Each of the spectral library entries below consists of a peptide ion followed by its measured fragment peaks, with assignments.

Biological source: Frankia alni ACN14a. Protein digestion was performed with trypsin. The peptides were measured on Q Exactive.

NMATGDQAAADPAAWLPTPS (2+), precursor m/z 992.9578
> 158.093 ... 41
> 159.092 ... 154 imm(W)
> 169.098 ... 40
> 169.134 ... 205
> 171.113 ... 62
> 175.119 ... 118
> 183.149 ... 35
> 186.087 ... 38
> 197.129 ... 120
> 199.108 ... 77
> 203.103 ... 999 y2
> 211.145 ... 34
> 240.134 ... 62 PAA internal
> 246.091 ... 37 b2
> 254.150 ... 55
> 283.140 ... 134
> 304.151 ... 43 y3
> 312.193 ... 28 LPT internal
> 314.135 ... 34
> 317.128 ... 30 b3
> 337.187 ... 91
> 355.200 ... 57
> 383.192 ... 62 y4-H2O
> 401.203 ... 220 y4
> 426.211 ... 52 PAAW internal
> 436.255 ... 46
> 488.319 ... 47
> 514.290 ... 89 y5
> 539.299 ... 74 PAAWL internal
> 541.237 ... 31
> 654.328 ... 51
> 725.376 ... 30
> 730.301 ... 31
> 789.311 ... 37 b8
> 796.399 ... 28
> 801.332 ... 28
> 860.352 ... 31 b9
> 975.529 ... 30
> 1039.589 ... 107
> 1040.606 ... 28
> 1044.881 ... 188
> 1045.215 ... 345
> 1045.548 ... 315
> 1046.178 ... 39
> 1046.401 ... 69
> 1078.237 ... 40
> 1078.570 ... 38
> 1112.579 ... 45
> 1130.597 ... 63
> 1130.927 ... 126
> 1131.262 ... 80
> 1131.595 ... 64
> 1156.602 ... 40
> 1163.955 ... 30
> 1195.967 ... 74
> 1196.300 ... 110
> 1196.631 ... 139
> 1196.969 ... 82
> 1225.686 ... 43
> 1285.551 ... 68 b14
> 1388.662 ... 40
> 1558.308 ... 61
> 1566.806 ... 54
> 1584.708 ... 28 b16
ID confidence: secure

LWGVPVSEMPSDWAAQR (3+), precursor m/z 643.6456
> 136.076 ... 132
> 141.102 ... 226
> 143.118 ... 107
> 157.097 ... 89
> 159.091 ... 413 imm(W)
> 169.097 ... 194
> 169.134 ... 229
> 175.119 ... 472 y1
> 185.092 ... 91
> 187.088 ... 111
> 187.108 ... 224
> 197.129 ... 154
> 201.124 ... 105
> 202.083 ... 94
> 215.103 ... 246
> 217.082 ... 253
> 240.134 ... 107
> 243.133 ... 93
> 244.110 ... 105
> 245.077 ... 473
> 272.177 ... 211 a2
> 276.168 ... 113
> 286.139 ... 99
> 300.121 ... 108 PSD internal
> 300.172 ... 413 b2
> 344.145 ... 234
> 357.192 ... 343 b3
> 374.215 ... 187 y3
> 389.252 ... 114
> 395.193 ... 90
> 399.229 ... 115
> 413.203 ... 235 PVSE internal
> 428.271 ... 129
> 445.253 ... 291 y4
> 456.261 ... 209 b4
> 465.725 ... 256 y8 2+
> 489.303 ... 121
> 526.311 ... 304
> 543.289 ... 595
> 602.387 ... 115
> 631.327 ... 416 y5
> 712.390 ... 501
> 715.480 ... 104
> 746.361 ... 170 y6
> 766.843 ... 126
> 787.429 ... 94
> 811.461 ... 344
> 822.430 ... 121
> 822.930 ... 176
> 826.520 ... 97
> 833.393 ... 321 y7
> 843.541 ... 161
> 868.464 ... 118 b8
> 886.497 ... 141
> 907.484 ... 167
> 912.429 ... 104 y8-H2O
> 924.542 ... 303
> 930.444 ... 999 y8
> 942.603 ... 167
> 985.571 ... 159
> 1061.487 ... 101 y9
> 1110.625 ... 132
> 1167.644 ... 456
> 1277.560 ... 95 y11
ID confidence: probable

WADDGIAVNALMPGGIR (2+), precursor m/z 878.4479
> 130.065 ... 151
> 132.081 ... 45
> 136.076 ... 44
> 158.096 ... 80
> 159.092 ... 412 imm(W)
> 170.060 ... 65
> 171.113 ... 43 GI internal
> 175.119 ... 286 y1
> 213.106 ... 41
> 230.129 ... 141 a2
> 241.097 ... 65
> 258.124 ... 131 b2
> 286.139 ... 92 DGI internal
> 288.083 ... 89 DDG internal
> 326.187 ... 46
> 338.113 ... 44
> 356.124 ... 122
> 357.180 ... 64 DGIA internal
> 359.121 ... 82 ADDG internal
> 373.148 ... 101 b3
> 401.166 ... 69 DDGI internal
> 444.210 ... 90
> 454.194 ... 41
> 471.152 ... 88
> 472.210 ... 123
> 482.273 ... 152 y5-NH3
> 488.178 ... 81 b4
> 489.193 ... 43
> 499.300 ... 773 y5
> 500.177 ... 42
> 527.190 ... 56 b5-H2O
> 528.174 ... 96
> 532.285 ... 45
> 543.246 ... 79
> 545.198 ... 83 b5
> 613.267 ... 51
> 630.349 ... 276
> 640.269 ... 51 b6-H2O
> 658.283 ... 84 b6
> 729.315 ... 52 b7
> 743.425 ... 205 y7
> 785.454 ... 43
> 804.372 ... 42
> 810.377 ... 65 b8-H2O
> 814.462 ... 219 y8
> 861.438 ... 52
> 869.948 ... 79
> 870.444 ... 117
> 881.414 ... 67
> 911.479 ... 41 y9-NH3
> 928.505 ... 709 y9
> 994.495 ... 63
> 1027.574 ... 467 y10
> 1042.478 ... 51
> 1098.611 ... 999 y11
> 1150.583 ... 45
> 1171.523 ... 50
> 1211.695 ... 87 y12
> 1226.677 ... 114
> 1268.716 ... 184 y13
> 1270.639 ... 62
> 1383.747 ... 72 y14
> 1498.771 ... 141 y15
> 1570.818 ... 42
ID confidence: secure

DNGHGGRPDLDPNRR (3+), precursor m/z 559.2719
> 129.103 ... 17
> 157.109 ... 14 y1-H2O
> 167.094 ... 17
> 175.119 ... 165 y1
> 185.056 ... 15
> 230.077 ... 22 b2
> 262.656 ... 16
> 263.149 ... 59 y4-NH3 2+
> 271.662 ... 999 y4 2+
> 368.204 ... 33 PNR internal
> 379.137 ... 19
> 385.717 ... 190 y6 2+
> 396.162 ... 32 a4
> 424.157 ... 25 b4
> 445.182 ... 14 b9-NH3 2+
> 453.693 ... 18 b9 2+
> 463.908 ... 49 y12 3+
> 482.282 ... 15
> 482.917 ... 44 y13 3+
> 483.242 ... 36 y8-NH3 2+
> 509.584 ... 16
> 515.255 ... 35
> 520.930 ... 94 y14 3+
> 524.584 ... 23
> 525.291 ... 40 y4-NH3
> 533.586 ... 12
> 539.263 ... 15
> 542.321 ... 87 y4
> 543.313 ... 15
> 547.589 ... 23
> 547.923 ... 52
> 553.270 ... 74 precursor-H2O 3+
> 553.598 ... 136 precursor-NH3 3+
> 567.749 ... 32 b11 2+
> 596.813 ... 22
> 618.317 ... 56 y11-NH3 2+
> 626.828 ... 67 y11 2+
> 694.318 ... 21
> 695.348 ... 16 y12 2+
> 711.342 ... 47
> 723.866 ... 18 y13 2+
> 751.343 ... 23 b14 2+
> 791.347 ... 15 b8
> 848.393 ... 16
> 889.354 ... 17 b9-NH3
> 905.430 ... 29
> 906.384 ... 97 b9
> 1019.460 ... 44 b10
> 1116.473 ... 16 b11-H2O
> 1117.460 ... 38 b11-NH3
> 1134.493 ... 207 b11
ID confidence: secure

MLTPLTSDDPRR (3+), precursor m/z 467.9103
> 101.071 ... 63
> 104.053 ... 188 imm(M)
> 110.072 ... 120
> 112.087 ... 39 imm(R-NH3)
> 120.081 ... 330
> 129.103 ... 80
> 136.076 ... 58
> 143.118 ... 62
> 147.113 ... 34
> 171.113 ... 74 TP-CO internal
> 172.116 ... 214
> 175.119 ... 388 y1
> 183.113 ... 42
> 183.149 ... 126 PL-CO internal
> 185.165 ... 91
> 199.107 ... 31 TP internal
> 206.126 ... 47 y3-NH3 2+
> 211.144 ... 73 PL internal
> 214.640 ... 999 y3 2+
> 217.137 ... 647 a2
> 219.150 ... 346
> 237.134 ... 30
> 245.132 ... 197 b2
> 247.145 ... 109
> 254.161 ... 54 PR internal
> 272.175 ... 88
> 274.188 ... 114
> 294.183 ... 69
> 312.196 ... 75
> 329.192 ... 165
> 346.183 ... 65 b3
> 356.183 ... 29
> 361.220 ... 29
> 411.247 ... 68 y3-NH3
> 419.142 ... 42 TSDD internal
> 423.706 ... 82 y7 2+
> 428.272 ... 395 y3
> 432.258 ... 143
> 459.238 ... 52
> 470.246 ... 50
> 480.249 ... 76 y8 2+
> 514.253 ... 49 PLTSD internal
> 520.264 ... 31 y9-NH3 2+
> 522.275 ... 30
> 528.776 ... 469 y9 2+
> 531.326 ... 124
> 543.300 ... 93 y4
> 557.288 ... 92
> 579.299 ... 196 y10 2+
> 587.315 ... 69
> 602.365 ... 95
> 606.357 ... 29
> 626.836 ... 29 y11-H2O 2+
> 629.276 ... 130 PLTSDD internal
> 635.357 ... 37
> 635.841 ... 46 y11 2+
> 654.364 ... 34
> 682.312 ... 30
> 689.395 ... 552
> 708.354 ... 35
> 730.327 ... 53
> 829.382 ... 29 y7-NH3
> 836.463 ... 90
> 846.403 ... 55 y7
ID confidence: secure